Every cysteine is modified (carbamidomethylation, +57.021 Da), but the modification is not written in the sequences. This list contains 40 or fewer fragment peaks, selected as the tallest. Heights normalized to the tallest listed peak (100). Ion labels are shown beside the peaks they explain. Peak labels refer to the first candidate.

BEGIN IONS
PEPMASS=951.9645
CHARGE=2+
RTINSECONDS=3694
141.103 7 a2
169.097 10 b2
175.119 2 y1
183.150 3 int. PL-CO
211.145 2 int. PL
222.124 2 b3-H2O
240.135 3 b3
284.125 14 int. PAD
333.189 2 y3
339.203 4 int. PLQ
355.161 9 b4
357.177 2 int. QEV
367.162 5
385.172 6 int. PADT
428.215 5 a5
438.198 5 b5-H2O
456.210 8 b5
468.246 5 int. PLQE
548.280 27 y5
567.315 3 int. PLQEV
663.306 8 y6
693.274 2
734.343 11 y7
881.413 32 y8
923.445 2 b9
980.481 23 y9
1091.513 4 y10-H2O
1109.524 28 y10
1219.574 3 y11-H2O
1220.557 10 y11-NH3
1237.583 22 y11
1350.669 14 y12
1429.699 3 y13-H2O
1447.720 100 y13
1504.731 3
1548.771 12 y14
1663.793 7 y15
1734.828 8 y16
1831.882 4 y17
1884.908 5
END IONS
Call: APADTPLQEVFADSQASR
Assignment confidence: 0.99
PTMs: none | Calculated monoisotopic mass: 1901.9119 Da | Intensity explained: 97% | Protein match: Protein-export membrane protein SecF (secF, A0A0B7GZZ2) | Neutral mass: 1901.914 Da | Order not shown by the fragments: S14-Q15, A16-S17

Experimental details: Sample conditions: organism: Treponema phagedenis; material: cell pellet. Digestion protease: trypsin. Instrument: Q Exactive.